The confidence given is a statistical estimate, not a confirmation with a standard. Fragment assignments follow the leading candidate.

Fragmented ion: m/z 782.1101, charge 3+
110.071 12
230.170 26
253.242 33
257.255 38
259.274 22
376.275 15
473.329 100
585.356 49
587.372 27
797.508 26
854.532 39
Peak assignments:
y1: 376.275
y2: 473.329
y3: 587.372
y5: 797.508
y6: 854.532
b3: 585.356
imm. H: 110.071
whole tag: 230.170
ID: [TMT6plex]-NIQHENLAQNVGPINPK[TMT6plex], probability 90%
Modified residues: a TMT 6/10/11-plex tag on the N-terminus and a TMT 6/10/11-plex tag on K17 | Chemical formula: C97[13C]8H172N28[15N]2O30 | Theoretical neutral mass: 2343.3065 Da | Error: +0.9 ppm | Matched intensity: 76% | Protein: Golgi apparatus protein 1 (MGAL_10B091160, A0A8B6HJY5) | Position in protein: 37-53 | Protein's organism: Mytilus galloprovincialis

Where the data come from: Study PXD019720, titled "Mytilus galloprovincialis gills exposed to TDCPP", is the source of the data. The material is from Mytilus galloprovincialis. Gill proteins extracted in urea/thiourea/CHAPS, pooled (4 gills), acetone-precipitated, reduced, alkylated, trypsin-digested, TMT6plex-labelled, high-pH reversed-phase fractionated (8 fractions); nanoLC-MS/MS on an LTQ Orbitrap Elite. Conditions of this sample: run type: fraction series; material: gills; mixed conditions: control, solvent control (acetone) and TDCPP 10 µg/L at 7 and 28 days; extract: high pH reversed-phase peptide fraction; fraction: fraction 5. Proteins were subjected to digestion with trypsin. The mass spectrometer was LTQ Orbitrap Elite.